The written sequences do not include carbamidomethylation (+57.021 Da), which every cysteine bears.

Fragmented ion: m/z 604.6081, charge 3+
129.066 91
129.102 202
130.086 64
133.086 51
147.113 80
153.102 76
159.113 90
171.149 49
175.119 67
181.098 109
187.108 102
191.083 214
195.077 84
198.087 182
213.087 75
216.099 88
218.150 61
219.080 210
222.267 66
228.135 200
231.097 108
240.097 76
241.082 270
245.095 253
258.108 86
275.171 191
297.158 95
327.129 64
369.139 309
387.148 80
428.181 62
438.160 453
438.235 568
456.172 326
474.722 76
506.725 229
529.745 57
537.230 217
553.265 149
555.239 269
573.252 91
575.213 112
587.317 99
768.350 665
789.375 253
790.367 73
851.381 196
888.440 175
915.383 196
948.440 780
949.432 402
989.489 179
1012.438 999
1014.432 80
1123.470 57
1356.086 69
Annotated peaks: y1 147.11, y2 218.15, y3 275.17, y4 438.24, y5 553.27, y7 768.35, y8 915.38, y9 1012.44, y9 2+ 506.73, b3 387.15, b5 573.25, y1-H2O 129.10, y1-NH3 130.09, y9-CH4SO 948.44, y9-CH4SO 2+ 474.72, y10-NH3 1123.47, b2-H2O 241.08, b3-H2O 369.14, b4-H2O 456.17, b5-H2O 555.24, a2 231.10, int(GA) 129.07, int(SV-CO) 159.11, int(SV) 187.11, int(QS-H2O) 198.09, int(QS) 216.10, int(VQ) 228.14, int(EQ-H2O) 240.10, int(PM[+15.9949]) 245.10, int(EQ) 258.11, int(PM[+15.9949]SQD) 575.21
Candidate: EEQSVVQPM[+15.9949]SQDYGAK - secure
Modified residues: oxidation on M9; Chemical formula: C75H118N20O30S; Calculated monoisotopic mass: 1810.8043 Da; Error: -1.0 ppm; Intensity explained: 67%; Bond coverage: 10 of 15; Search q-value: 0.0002; Source protein: 40S ribosomal protein S3 (BJF96_g4548, A0A2J8CNG2); Residues: 218-233

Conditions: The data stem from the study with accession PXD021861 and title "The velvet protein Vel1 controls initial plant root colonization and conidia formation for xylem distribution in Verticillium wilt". Organism of origin: Verticillium dahliae JR2. The study characterises the four velvet proteins of the plant-pathogenic fungus Verticillium dahliae (Vel1, Vel2, Vel3, Vos1) in development, secondary metabolism and tomato infection. For the proteomics part, GFP-tagged velvet proteins were affinity-purified from vegetative mycelium with GFP-Trap beads and compared with free GFP and wild-type controls to find interaction partners. Recorded for this sample: strain: JR2; material: mycelium; medium: potato dextrose medium; time: 72 h growth; extract: GFP-Trap affinity pull-down. The protein sample was treated with trypsin for digestion. The peptides were measured on Q Exactive HF. Fragment peaks have been charge-reduced to 1+ wherever their charge could be determined.